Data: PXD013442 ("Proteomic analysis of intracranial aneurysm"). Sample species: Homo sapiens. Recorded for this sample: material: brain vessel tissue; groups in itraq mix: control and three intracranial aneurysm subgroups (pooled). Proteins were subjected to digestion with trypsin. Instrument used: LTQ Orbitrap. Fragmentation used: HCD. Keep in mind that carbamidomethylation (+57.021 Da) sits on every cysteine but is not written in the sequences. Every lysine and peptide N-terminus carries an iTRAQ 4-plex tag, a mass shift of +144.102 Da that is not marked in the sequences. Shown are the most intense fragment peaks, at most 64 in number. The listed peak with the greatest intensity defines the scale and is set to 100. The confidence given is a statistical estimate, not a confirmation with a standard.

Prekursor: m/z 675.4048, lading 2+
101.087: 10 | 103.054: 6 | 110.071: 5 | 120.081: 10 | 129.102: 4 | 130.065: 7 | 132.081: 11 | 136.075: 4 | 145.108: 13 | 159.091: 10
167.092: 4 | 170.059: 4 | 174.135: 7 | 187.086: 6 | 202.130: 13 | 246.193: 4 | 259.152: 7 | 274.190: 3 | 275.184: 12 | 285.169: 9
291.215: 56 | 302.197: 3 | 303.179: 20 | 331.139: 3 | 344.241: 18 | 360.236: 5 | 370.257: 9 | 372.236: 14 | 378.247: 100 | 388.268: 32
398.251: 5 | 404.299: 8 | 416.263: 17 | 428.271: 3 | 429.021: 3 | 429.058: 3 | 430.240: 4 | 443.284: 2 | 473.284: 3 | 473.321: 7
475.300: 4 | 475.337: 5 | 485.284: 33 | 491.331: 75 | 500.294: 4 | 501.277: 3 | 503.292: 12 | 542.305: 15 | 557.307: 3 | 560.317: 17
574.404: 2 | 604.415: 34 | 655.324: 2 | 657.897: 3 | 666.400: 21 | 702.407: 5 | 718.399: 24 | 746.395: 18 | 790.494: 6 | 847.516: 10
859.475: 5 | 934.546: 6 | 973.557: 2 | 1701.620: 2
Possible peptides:
1. GTLSGWILSK (confidence 99%)
Mods: only the fixed ones
Elemental formula: C57[13C]6H104N14[15N]2O16
Mass error: -0.6 ppm
Explained intensity: 76%
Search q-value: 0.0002
Protein: Calnexin (CANX, P27824)
Position in protein: 78-87
Protein's organism: Homo sapiens
Neutral mass: 1348.795 Da
Order not fixed by the main ion series: none
Fragment ions:
101.087: 10 n/a | 103.054: 6 n/a | 110.071: 5 n/a | 120.081: 10 n/a | 129.102: 4 n/a | 130.065: 7 n/a | 132.081: 11 n/a | 136.075: 4 n/a | 145.108: 13 tag ion | 159.091: 10 immonium W
167.092: 4 n/a | 170.059: 4 n/a | 174.135: 7 a1 | 187.086: 6 n/a | 202.130: 13 b1 | 246.193: 4 n/a | 259.152: 7 n/a | 274.190: 3 y1-NH3 | 275.184: 12 a2 | 285.169: 9 b2-H2O
291.215: 56 y1 | 302.197: 3 n/a | 303.179: 20 b2 | 331.139: 3 int. SGW | 344.241: 18 n/a | 360.236: 5 y2-H2O | 370.257: 9 n/a | 372.236: 14 n/a | 378.247: 100 y2 | 388.268: 32 a3
398.251: 5 b3-H2O | 404.299: 8 n/a | 416.263: 17 b3 | 428.271: 3 n/a | 429.021: 3 n/a | 429.058: 3 n/a | 430.240: 4 n/a | 443.284: 2 n/a | 473.284: 3 n/a | 473.321: 7 y3-H2O
475.300: 4 a4 | 475.337: 5 n/a | 485.284: 33 b4-H2O | 491.331: 75 y3 | 500.294: 4 n/a | 501.277: 3 n/a | 503.292: 12 b4 | 542.305: 15 b5-H2O | 557.307: 3 n/a | 560.317: 17 b5
574.404: 2 n/a | 604.415: 34 y4 | 655.324: 2 n/a | 657.897: 3 n/a | 666.400: 21 p-H2O(2+) | 702.407: 5 n/a | 718.399: 24 a6 | 746.395: 18 b6 | 790.494: 6 y5 | 847.516: 10 y6
859.475: 5 b7 | 934.546: 6 y7 | 973.557: 2 n/a | 1701.620: 2 n/a